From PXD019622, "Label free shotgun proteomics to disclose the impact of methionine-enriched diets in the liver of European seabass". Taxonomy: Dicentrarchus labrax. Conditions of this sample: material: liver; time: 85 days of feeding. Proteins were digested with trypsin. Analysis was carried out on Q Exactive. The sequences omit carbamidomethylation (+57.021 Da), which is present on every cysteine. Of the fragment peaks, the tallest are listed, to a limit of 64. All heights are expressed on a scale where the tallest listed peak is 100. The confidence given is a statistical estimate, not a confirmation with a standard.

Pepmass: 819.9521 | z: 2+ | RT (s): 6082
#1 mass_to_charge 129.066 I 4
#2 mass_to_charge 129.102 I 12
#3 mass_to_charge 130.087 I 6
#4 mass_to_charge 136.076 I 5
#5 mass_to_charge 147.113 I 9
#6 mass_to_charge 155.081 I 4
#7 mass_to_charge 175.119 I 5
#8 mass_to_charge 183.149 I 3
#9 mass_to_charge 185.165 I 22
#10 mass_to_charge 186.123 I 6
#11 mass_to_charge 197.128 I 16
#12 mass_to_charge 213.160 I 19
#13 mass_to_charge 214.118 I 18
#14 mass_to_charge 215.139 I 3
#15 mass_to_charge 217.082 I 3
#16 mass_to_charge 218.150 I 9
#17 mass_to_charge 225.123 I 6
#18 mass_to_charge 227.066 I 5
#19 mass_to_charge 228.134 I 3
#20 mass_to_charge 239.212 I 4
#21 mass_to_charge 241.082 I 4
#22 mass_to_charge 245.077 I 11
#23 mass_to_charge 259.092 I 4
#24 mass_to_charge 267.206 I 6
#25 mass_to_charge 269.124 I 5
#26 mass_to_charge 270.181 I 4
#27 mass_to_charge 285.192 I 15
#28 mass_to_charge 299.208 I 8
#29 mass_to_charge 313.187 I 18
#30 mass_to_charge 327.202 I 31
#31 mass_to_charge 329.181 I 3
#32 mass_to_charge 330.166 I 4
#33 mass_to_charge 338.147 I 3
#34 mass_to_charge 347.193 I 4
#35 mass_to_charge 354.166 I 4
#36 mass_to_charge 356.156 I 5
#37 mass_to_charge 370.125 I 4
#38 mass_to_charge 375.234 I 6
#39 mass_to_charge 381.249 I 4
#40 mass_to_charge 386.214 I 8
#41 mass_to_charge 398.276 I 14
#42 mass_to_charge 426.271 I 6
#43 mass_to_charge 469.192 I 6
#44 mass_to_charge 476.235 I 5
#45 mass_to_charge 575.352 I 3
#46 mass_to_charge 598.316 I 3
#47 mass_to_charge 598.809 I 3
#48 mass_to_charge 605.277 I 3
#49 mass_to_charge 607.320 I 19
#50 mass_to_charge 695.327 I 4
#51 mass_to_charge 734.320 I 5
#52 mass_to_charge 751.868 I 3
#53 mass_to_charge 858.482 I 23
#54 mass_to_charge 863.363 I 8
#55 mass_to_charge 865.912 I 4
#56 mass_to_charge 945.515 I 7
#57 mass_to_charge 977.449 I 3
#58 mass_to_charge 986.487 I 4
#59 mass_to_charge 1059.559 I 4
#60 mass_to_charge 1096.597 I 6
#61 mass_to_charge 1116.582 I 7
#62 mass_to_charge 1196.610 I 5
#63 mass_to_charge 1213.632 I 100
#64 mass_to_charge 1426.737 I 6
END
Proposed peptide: IVGGVPGNSPWTVSLR
Conf.: very high, 99%
Competing matches: none
Modifications: none
Explained intensity: 64%
Bonds covered: 11 of 15
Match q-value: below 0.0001
Protein match: Macrophage stimulating 1 (mst1, A0A8P4K5J9)
Position in protein: 539-554
Observed mass: 1637.890 Da
Peak labels:
| m/z | ion |
|---|---|
| 155.081 | int(PG) |
| 175.119 | y1+ |
| 185.165 | a2+ |
| 197.128 | int(VP) |
| 213.160 | b2+ |
| 214.118 | int(VGG) |
| 269.124 | int(PGN) |
| 270.181 | b3+ |
| 299.208 | a4+ |
| 313.187 | int(VGGV) |
| 327.202 | b4+ |
| 356.156 | int(PGNS) |
| 375.234 | y3+ |
| 398.276 | a5+ |
| 426.271 | b5+ |
| 575.352 | y5+ |
| 598.316 | y11-H2O++ |
| 598.809 | y11-NH3++ |
| 607.320 | y11++ |
| 858.482 | y7+ |
| 945.515 | y8+ |
| 1059.559 | y9+ |
| 1116.582 | y10+ |
| 1196.610 | y11-NH3+ |
| 1213.632 | y11+ |
| 1426.737 | y14+ |